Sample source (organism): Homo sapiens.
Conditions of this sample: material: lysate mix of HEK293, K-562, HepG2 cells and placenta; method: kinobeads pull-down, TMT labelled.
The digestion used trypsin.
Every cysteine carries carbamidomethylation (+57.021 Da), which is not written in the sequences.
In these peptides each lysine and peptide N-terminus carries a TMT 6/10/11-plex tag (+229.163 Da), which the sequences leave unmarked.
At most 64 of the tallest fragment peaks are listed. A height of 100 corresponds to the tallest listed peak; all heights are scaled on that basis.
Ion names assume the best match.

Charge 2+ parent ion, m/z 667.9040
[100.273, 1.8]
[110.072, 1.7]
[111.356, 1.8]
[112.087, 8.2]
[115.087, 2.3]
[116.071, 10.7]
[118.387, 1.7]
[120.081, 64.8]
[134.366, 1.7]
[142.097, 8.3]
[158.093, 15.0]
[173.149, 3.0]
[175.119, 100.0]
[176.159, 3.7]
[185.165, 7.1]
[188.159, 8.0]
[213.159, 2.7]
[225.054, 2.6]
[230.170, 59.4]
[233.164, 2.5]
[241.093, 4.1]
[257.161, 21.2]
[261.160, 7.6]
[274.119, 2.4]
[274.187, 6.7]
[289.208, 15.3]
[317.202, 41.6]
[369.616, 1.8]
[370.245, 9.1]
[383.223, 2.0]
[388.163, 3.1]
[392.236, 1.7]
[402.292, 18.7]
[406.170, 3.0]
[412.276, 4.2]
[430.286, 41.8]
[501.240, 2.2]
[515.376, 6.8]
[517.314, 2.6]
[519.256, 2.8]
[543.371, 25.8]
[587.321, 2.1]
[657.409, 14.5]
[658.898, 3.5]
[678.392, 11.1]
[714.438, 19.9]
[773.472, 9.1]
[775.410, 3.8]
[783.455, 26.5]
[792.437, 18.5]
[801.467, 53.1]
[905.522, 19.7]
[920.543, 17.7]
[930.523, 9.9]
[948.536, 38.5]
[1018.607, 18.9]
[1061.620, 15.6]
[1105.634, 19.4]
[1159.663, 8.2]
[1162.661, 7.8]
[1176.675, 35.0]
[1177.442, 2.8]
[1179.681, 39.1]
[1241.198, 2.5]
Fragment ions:
175.119	y1
274.187	y2
678.392	y6
792.437	y7
905.522	y8
1018.607	y9
317.202	b1
430.286	b2
543.371	b3
657.409	b4
714.438	b5
801.467	b6
948.536	b7
1061.620	b8
158.093	y1-NH3
257.161	y2-NH3
370.245	y3-NH3
517.314	y4-NH3
775.410	y7-NH3
412.276	b2-H2O
783.455	b6-H2O
930.523	b7-H2O
289.208	a1
402.292	a2
515.376	a3
773.472	a6
920.543	a7
658.898	p-H2O++
185.165	internal LV-CO
213.159	internal LV
233.164	internal FL-CO
261.160	internal FL
406.170	internal NGSF
112.087	Imm-R-NH3
120.081	Imm-F
230.170	whole tag
Candidates, best first:
* SLINGSFLVR (confidence 0.99)
Modified residues: only the fixed ones | Calculated monoisotopic mass: 1333.7921 Da | Mass error: +1.0 ppm | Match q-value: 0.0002 | Species: Homo sapiens | Precursor neutral mass: 1333.793 Da | Order taken from the database: none